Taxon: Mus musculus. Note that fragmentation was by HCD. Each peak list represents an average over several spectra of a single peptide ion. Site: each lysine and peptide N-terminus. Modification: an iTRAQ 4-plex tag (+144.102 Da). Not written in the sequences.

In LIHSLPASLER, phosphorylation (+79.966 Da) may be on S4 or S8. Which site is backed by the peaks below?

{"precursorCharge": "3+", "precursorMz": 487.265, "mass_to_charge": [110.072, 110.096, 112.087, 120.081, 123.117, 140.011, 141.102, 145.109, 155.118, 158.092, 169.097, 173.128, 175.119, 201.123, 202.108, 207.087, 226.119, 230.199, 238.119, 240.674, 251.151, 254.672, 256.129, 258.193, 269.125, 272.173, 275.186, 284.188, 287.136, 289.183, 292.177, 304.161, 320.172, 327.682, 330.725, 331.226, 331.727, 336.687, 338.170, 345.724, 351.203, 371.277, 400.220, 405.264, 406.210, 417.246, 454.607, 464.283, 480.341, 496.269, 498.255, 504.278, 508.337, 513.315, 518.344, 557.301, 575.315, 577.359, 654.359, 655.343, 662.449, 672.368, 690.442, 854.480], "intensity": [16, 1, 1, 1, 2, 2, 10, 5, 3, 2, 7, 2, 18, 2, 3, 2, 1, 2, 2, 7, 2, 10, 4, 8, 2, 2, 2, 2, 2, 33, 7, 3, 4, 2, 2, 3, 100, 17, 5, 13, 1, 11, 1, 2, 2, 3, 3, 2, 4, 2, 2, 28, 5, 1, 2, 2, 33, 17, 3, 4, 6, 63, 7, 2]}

The evidence from y4+ at 504.278, y5+ at 575.315 and y6+ at 672.368 fits S4 and not S8. LIHS(ph)LPASLER, modified at S4.

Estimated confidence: 99%
Identified fragments:
110.072  imm H
112.087  imm R-NH3
141.102  internal PA-CO
145.109  cleaved tag
158.092  y1-NH3+
169.097  internal PA
173.128  internal SL-CO
175.119  y1+
201.123  internal SL
230.199  a1+
238.119  internal PAS-H2O
251.151  internal IH
254.672  b3++
256.129  internal PAS
258.193  b1+
287.136  y2-NH3+
289.183  b4-H3PO4++
304.161  y2+
327.682  y6-H2O++
336.687  y6++
338.170  b4++
345.724  b5-H3PO4++
371.277  b2+
400.220  y3-NH3+
417.246  y3+
454.607  prec-H3PO4+++
480.341  a3+
496.269  y9-H3PO4++
498.255  internal PASLE
504.278  y4+
508.337  b3+
557.301  y5-H2O+
575.315  y5+
577.359  b4-H3PO4+
654.359  y6-H2O+
655.343  y6-NH3+
672.368  y6+
690.442  b5-H3PO4+
854.480  y8-H3PO4+